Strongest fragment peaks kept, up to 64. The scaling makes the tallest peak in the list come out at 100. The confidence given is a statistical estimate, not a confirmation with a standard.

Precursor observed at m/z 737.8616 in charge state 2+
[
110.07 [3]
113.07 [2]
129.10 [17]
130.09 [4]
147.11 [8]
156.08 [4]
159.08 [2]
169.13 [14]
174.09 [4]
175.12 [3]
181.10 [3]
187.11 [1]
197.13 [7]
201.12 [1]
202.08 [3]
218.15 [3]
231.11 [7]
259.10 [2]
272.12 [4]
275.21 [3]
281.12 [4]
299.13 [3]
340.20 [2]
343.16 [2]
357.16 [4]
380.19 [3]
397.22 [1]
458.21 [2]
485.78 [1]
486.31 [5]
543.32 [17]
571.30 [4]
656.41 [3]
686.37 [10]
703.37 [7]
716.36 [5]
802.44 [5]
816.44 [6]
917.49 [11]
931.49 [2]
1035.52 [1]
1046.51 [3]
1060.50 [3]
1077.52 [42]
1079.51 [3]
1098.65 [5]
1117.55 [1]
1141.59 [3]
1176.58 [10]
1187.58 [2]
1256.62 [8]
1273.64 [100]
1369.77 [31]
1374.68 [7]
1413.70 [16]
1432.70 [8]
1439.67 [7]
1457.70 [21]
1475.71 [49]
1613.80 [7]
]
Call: (carb)-GTPVC(cam)TC(cam)IGPNKK, 0.85
Elemental formula: C60H103N19O20S2 | Calculated monoisotopic mass: 1473.7068 Da | Precursor mass error: +1.2 ppm | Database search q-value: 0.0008 | Taxon: Nematostella vectensis | Measured neutral mass: 1473.709 Da | Residues the ladder does not order: P10-N11
Annotation:
m/z 147.11: y1+
m/z 275.21: y2+
m/z 486.31: y4+
m/z 543.32: y5+
m/z 656.41: y6+
m/z 816.44: y7+
m/z 917.49: y8+
m/z 1077.52: y9+
m/z 1176.58: y10+
m/z 1273.64: y11+
m/z 1374.68: y12+
m/z 202.08: b2+
m/z 299.13: b3+
m/z 129.10: y1-H2O+
m/z 130.09: y1-NH3+
m/z 1060.50: y9-NH3+
m/z 281.12: b3-H2O+
m/z 380.19: b4-H2O+
m/z 174.09: a2+
m/z 169.13: int(PV-CO)
m/z 197.13: int(PV)
m/z 340.20: int(PNK)
m/z 357.16: int(PVC(cam))
m/z 397.22: int(GPNK)
m/z 458.21: int(TPVC(cam))

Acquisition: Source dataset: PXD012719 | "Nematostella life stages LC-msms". The sample material stems from Nematostella vectensis. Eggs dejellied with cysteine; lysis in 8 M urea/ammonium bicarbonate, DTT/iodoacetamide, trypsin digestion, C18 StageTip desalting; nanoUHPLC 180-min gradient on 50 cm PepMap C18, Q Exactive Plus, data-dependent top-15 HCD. Protease for the digest: trypsin. Charge deconvolution was applied to those fragments whose charge was readable.